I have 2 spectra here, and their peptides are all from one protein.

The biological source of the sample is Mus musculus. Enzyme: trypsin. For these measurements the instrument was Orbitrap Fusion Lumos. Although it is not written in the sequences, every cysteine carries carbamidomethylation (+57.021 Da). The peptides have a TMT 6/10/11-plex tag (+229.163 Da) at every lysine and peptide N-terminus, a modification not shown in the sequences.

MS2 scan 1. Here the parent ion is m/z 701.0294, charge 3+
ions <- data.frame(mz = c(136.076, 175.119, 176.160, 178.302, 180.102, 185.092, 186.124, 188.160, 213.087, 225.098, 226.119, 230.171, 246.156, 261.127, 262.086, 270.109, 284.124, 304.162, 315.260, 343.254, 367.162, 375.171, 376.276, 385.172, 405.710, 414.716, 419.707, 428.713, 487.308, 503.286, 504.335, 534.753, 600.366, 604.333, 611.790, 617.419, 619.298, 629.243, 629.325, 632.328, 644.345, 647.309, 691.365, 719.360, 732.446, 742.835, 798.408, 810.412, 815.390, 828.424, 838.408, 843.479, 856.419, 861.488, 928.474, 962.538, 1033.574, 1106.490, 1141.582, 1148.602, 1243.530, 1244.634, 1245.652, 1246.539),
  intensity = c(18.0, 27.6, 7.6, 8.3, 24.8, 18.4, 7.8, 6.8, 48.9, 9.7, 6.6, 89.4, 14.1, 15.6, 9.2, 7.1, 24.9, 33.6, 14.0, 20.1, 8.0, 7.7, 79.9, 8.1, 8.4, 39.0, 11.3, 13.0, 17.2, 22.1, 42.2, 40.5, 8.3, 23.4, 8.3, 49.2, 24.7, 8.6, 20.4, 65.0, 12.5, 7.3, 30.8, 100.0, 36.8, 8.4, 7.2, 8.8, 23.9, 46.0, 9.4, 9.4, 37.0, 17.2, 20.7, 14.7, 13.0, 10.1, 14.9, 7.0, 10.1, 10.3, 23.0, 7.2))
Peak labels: 376.28 y(1) +K | 504.34 y(2) +Q | 617.42 y(3) +L | 732.45 y(4) +D | 861.49 y(5) +E | 962.54 y(6) +T | 1033.57 y(7) +A | 1148.60 y(8) +D | 1245.65 y(9) +P | 343.25 b(1) +L | 503.29 b(2) +C | 632.33 b(3) +E | 719.36 b(4) +S | 856.42 b(5) +H | 428.71 b(5)^2 | 534.75 b(7)^2 +PD | 742.84 b(11)^2 | 487.31 y(2)-NH3 | 843.48 y(5)-H2O | 838.41 b(5)-H2O | 419.71 b(5)-H2O^2 | 611.79 b(9)-H2O^2 | 315.26 a(1) | 604.33 a(3) | 691.37 a(4) | 828.42 a(5) | 185.09 internal-PD-CO | 213.09 internal-PD | 225.10 internal-SH | 284.12 internal-PDA | 385.17 internal-PDAT | 629.24 internal-PDATED | 230.17 cleaved tag
Top candidate: LCESHPDATEDLQK
Confidence: 0.99

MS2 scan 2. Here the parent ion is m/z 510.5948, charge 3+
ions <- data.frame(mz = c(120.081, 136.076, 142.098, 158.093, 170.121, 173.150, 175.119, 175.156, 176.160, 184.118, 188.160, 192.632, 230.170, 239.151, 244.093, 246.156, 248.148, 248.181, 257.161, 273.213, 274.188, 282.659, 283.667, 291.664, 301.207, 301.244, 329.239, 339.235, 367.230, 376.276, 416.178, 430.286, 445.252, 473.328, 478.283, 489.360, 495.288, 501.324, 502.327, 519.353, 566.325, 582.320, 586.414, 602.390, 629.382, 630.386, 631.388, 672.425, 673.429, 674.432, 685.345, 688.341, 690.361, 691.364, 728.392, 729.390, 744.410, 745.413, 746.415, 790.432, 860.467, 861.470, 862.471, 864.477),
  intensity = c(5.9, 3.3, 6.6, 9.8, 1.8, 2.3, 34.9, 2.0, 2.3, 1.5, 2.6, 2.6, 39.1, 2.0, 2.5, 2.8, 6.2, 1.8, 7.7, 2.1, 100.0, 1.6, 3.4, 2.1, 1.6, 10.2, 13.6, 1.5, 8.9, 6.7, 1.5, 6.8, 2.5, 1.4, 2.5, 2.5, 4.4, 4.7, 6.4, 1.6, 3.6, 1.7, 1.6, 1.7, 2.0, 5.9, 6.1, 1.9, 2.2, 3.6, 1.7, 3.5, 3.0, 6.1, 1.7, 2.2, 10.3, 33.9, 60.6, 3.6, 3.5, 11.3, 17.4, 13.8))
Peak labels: 175.12 y(1) +R | 445.25 y(4) +VNG | 688.34 y(6) +NE | 367.23 b(1) +H | 184.12 b(1)^2 | 495.29 b(2) +Q | 248.15 b(2)^2 | 566.33 b(3) +A | 283.67 b(3)^2 | 158.09 y(1)-NH3 | 339.24 a(1) | 120.08 F immonium | 230.17 cleaved tag
Top candidate: HQAFENEVNGR
Confidence: 0.99

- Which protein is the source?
  Spectrin alpha chain, erythrocytic 1 (Spta1, P08032).